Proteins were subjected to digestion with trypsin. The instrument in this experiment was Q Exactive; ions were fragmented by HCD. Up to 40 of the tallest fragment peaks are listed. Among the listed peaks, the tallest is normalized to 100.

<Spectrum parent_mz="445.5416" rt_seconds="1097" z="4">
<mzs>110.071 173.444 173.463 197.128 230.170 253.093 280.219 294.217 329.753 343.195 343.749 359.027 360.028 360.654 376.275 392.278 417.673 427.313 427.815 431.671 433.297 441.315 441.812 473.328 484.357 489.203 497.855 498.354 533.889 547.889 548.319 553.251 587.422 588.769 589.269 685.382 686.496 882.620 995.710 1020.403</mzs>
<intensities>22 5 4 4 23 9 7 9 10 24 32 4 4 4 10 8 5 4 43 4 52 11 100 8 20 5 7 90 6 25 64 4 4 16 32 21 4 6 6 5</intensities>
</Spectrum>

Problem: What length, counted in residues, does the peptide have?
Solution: A total of 10 residues.

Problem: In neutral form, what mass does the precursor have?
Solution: 1778.137 Da, found by subtracting 1.00728 from the m/z and multiplying the difference by 4.

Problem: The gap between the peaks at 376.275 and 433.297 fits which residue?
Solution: The difference is 57.022, which corresponds to glycine (G), residue mass 57.021.

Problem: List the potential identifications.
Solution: [+229.1629]-K[+229.1629]VPVLVHN[+0.9840]GK[+229.1629]
Match probability: 0.99

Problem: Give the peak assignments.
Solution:
376.275	y1
433.297	y2
548.319	y3
685.382	y4
343.195	y4++
587.422	b1
294.217	b1++
686.496	b2
343.749	b2++
392.278	b3++
882.620	b4
441.812	b4++
995.710	b5
498.354	b5++
547.889	b6++
197.128	internal VP
253.093	internal HN[+0.9840]
110.071	imm(H)
230.170	intact tag